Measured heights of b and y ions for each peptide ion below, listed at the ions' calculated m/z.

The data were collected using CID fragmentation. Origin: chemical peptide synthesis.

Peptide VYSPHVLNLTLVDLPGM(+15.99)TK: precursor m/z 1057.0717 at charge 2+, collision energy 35
350.171/3 = b3+,
395.196/5 = y3+,
447.224/5 = b4+,
452.217/5 = y4+,
495.270/7 = y9++,
512.285/7 = b9++,
545.794/3 = y10++,
549.270/66 = y5+,
562.809/5 = b10++,
584.283/10 = b5+,
602.336/3 = y11++,
659.358/2 = y12++,
662.354/72 = y6+,
683.351/31 = b6+,
726.398/5 = b13++,
765.434/3 = y14++,
777.381/48 = y7+,
796.435/30 = b7+,
831.467/3 = b15++,
833.963/30 = y15++,
859.977/7 = b16++,
876.450/38 = y8+,
882.490/100 = y16++,
910.478/26 = b8+,
926.006/26 = y17++,
933.495/10 = b17++,
984.019/13 = b18++,
989.534/26 = y9+,
1007.538/10 = y18++,
1023.562/41 = b9+,
1090.581/38 = y10+,
1124.610/15 = b10+,
1203.665/21 = y11+,
1237.694/23 = b11+,
1317.708/36 = y12+,
1336.762/46 = b12+,
1430.792/74 = y13+,
1451.789/64 = b13+,
1529.861/18 = y14+,
1564.873/52 = b14+,
1661.926/2 = b15+,
1666.920/5 = y15+,
1865.983/2 = b17+

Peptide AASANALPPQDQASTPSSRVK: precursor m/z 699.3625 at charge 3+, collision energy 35
415.194/1 = b5+,
486.231/2 = b6+,
599.315/8 = b7+,
652.334/2 = y12++,
749.386/100 = y14++,
805.928/30 = y15++,
841.447/13 = y16++,
898.469/19 = y17++,
933.987/4 = y18++,
977.503/4 = y19++

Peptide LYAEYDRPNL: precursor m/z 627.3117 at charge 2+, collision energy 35
246.145/1 = y2+,
277.155/16 = b2+,
343.198/10 = y3+,
348.192/9 = b3+,
389.198/20 = y6++,
477.234/10 = b4+,
489.238/3 = y8++,
499.299/11 = y4+,
504.743/2 = b8++,
561.764/100 = b9++,
570.770/20 = y9++,
614.326/14 = y5+,
640.298/4 = b5+,
755.325/6 = b6+,
777.389/21 = y6+,
906.432/17 = y7+,
911.426/14 = b7+,
977.469/43 = y8+,
1140.532/2 = y9+

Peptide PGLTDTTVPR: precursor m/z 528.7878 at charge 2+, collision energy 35
155.081/8 = b2+,
175.119/13 = y1+,
268.166/22 = b3+,
272.172/51 = y2+,
287.171/5 = y5++,
344.685/1 = y6++,
369.213/13 = b4+,
371.240/15 = y3+,
395.209/2 = y7++,
451.751/16 = y8++,
472.288/36 = y4+,
480.261/8 = y9++,
484.240/72 = b5+,
573.336/100 = y5+,
585.288/19 = b6+,
686.336/14 = b7+,
688.362/66 = y6+,
785.404/14 = b8+,
789.410/88 = y7+,
882.457/3 = b9+,
902.494/23 = y8+,
959.516/34 = y9+

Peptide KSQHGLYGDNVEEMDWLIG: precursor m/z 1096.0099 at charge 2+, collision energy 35
651.357/2 = b6+,
729.336/1 = b13++,
794.857/2 = b14++,
814.421/4 = b7+,
852.370/7 = b15++,
871.442/1 = b8+,
945.410/22 = b16++,
986.469/6 = b9+,
988.446/2 = y17++,
1001.952/85 = b17++,
1031.962/3 = y18++,
1058.494/100 = b18++,
1199.580/4 = b11+,
1328.623/4 = b12+,
1457.666/3 = b13+,
1588.706/3 = b14+,
1703.733/5 = b15+

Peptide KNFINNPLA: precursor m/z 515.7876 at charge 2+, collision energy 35
300.192/19 = y3+,
366.195/4 = b6++,
390.214/2 = b3+,
414.235/8 = y4+,
414.722/53 = b7++,
471.264/100 = b8++,
503.298/13 = b4+,
528.278/9 = y5+,
617.341/8 = b5+,
641.362/4 = y6+,
731.383/38 = b6+,
788.430/2 = y7+,
828.436/2 = b7+

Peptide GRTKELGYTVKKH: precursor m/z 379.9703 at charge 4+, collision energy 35
138.094/1 = y3+++,
156.077/21 = y1+,
214.130/5 = b2+,
222.140/3 = b4++,
256.171/2 = y4++,
278.161/15 = y7+++,
284.172/2 = y2+,
286.661/12 = b5++,
302.500/2 = b8+++,
306.695/4 = y5++,
315.178/4 = b3+,
315.855/3 = y8+++,
336.182/3 = b9+++,
343.203/28 = b6++,
358.870/4 = y9+++,
369.205/4 = b10+++,
371.714/17 = b7++,
401.568/2 = y10+++,
412.267/9 = y3+,
416.737/27 = y7++,
435.250/6 = y11+++,
443.272/20 = b4+,
453.246/10 = b8++,
454.602/100 = b12+++,
473.279/23 = y8++,
487.284/1 = y12+++,
503.769/7 = b9++,
511.335/4 = y4+,
537.801/10 = y9++,
553.304/4 = b10++,
572.315/3 = b5+,
612.383/2 = y5+,
617.351/7 = b11++

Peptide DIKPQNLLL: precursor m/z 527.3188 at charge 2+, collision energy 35
229.118/7 = b2+,
245.186/10 = y2+,
357.213/6 = b3+,
358.270/2 = y3+,
405.229/38 = b7++,
454.266/3 = b4+,
461.771/100 = b8++,
469.805/3 = y8++,
472.313/2 = y4+,
582.325/4 = b5+,
696.367/6 = b6+,
697.424/19 = y6+,
809.452/43 = b7+,
825.519/21 = y7+,
922.536/17 = b8+

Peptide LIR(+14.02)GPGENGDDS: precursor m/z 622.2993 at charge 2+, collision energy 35
221.077/2 = y2+,
227.175/3 = b2+,
393.125/2 = y4+,
397.292/10 = b3+,
426.240/5 = b8++,
454.314/6 = b4+,
507.168/12 = y5+,
509.215/3 = y10++,
512.265/35 = b10++,
551.366/3 = b5+,
565.757/3 = y11++,
569.778/100 = b11++,
608.388/8 = b6+,
636.211/2 = y6+,
737.430/24 = b7+,
790.285/6 = y8+,
847.306/11 = y9+,
851.473/13 = b8+,
908.495/4 = b9+,
1017.423/12 = y10+,
1023.522/7 = b10+

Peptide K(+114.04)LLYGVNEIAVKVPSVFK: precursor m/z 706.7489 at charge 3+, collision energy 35
294.181/5 = y2+,
338.705/3 = y6++,
345.203/1 = b5++,
356.229/21 = b2+,
393.250/1 = y3+,
402.753/3 = y7++,
451.758/3 = b7++,
452.287/4 = y8++,
469.313/35 = b3+,
480.282/2 = y4+,
487.805/6 = y9++,
516.280/6 = b8++,
544.347/14 = y10++,
572.822/4 = b9++,
577.334/23 = y5+,
608.340/3 = b10++,
608.869/4 = y11++,
632.377/19 = b4+,
665.890/8 = y12++,
676.403/23 = y6+,
689.398/6 = b5+,
715.424/3 = y13++,
721.922/2 = b12++,
743.935/53 = y14++,
771.456/6 = b13++,
788.466/6 = b6+,
804.498/18 = y7+,
825.467/65 = y15++,
863.499/3 = b15++,
882.009/100 = y16++,
902.509/3 = b7+,
903.566/14 = y8+,
913.033/7 = b16++,
938.551/25 = y17++,
974.603/20 = y9+,
986.567/5 = b17++,
1031.552/9 = b8+,
1087.687/4 = y10+,
1144.636/4 = b9+,
1215.673/4 = b10+,
1216.730/2 = y11+,
1314.742/5 = b11+

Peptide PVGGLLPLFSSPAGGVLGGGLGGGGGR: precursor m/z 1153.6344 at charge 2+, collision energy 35
403.205/1 = y5+,
424.255/9 = b5+,
460.226/4 = y6+,
537.340/27 = b6+,
573.310/1 = y7+,
630.332/4 = y8+,
634.392/3 = b7+,
687.353/5 = y9+,
744.375/20 = y10+,
747.476/7 = b8+,
780.400/3 = y19++,
857.459/15 = y11+,
885.468/22 = y21++,
894.545/13 = b9+,
942.010/15 = y22++,
956.527/4 = y12+,
981.577/12 = b10+,
998.552/1 = y23++,
1013.549/5 = y13+,
1027.063/3 = y24++,
1055.574/14 = y25++,
1068.609/15 = b11+,
1070.570/15 = y14+,
1141.607/3 = y15+,
1236.699/4 = b13+,
1238.660/53 = y16+,
1293.720/2 = b14+,
1325.692/27 = y17+,
1350.742/3 = b15+,
1412.724/32 = y18+,
1449.810/5 = b16+,
1559.792/21 = y19+,
1562.894/7 = b17+,
1619.916/2 = b18+,
1672.877/3 = y20+,
1733.958/2 = b20+,
1769.929/100 = y21+,
1847.043/2 = b21+,
1883.013/7 = y22+